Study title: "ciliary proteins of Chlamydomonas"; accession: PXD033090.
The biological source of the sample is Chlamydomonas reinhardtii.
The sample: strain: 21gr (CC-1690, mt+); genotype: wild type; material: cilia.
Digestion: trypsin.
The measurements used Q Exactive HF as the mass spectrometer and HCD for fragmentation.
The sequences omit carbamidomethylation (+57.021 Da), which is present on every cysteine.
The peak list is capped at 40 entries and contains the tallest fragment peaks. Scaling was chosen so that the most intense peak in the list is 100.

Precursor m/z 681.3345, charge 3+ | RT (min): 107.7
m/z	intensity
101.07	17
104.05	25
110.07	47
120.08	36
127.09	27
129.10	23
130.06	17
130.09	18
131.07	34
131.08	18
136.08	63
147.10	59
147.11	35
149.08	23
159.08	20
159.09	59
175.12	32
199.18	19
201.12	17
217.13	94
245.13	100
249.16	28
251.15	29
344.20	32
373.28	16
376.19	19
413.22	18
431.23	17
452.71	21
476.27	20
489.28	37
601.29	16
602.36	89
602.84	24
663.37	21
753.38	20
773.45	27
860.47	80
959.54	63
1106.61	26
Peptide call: YLNQYNDMNNGILLNSR
Confidence: fairly high
Mods: none; Error: +6.3 ppm; Bonds covered: 4 of 16; Measured neutral mass: 2040.982 Da; Order taken from the database: Y1-I12, N15-S16
Marked peaks:
245.13 y2-17
602.36 y5
136.08 Imm-Y
489.28 y4
175.12 y1
249.16 a2
104.05 Imm-M
753.38 y13-18^2
376.19 y3
101.07 Imm-Q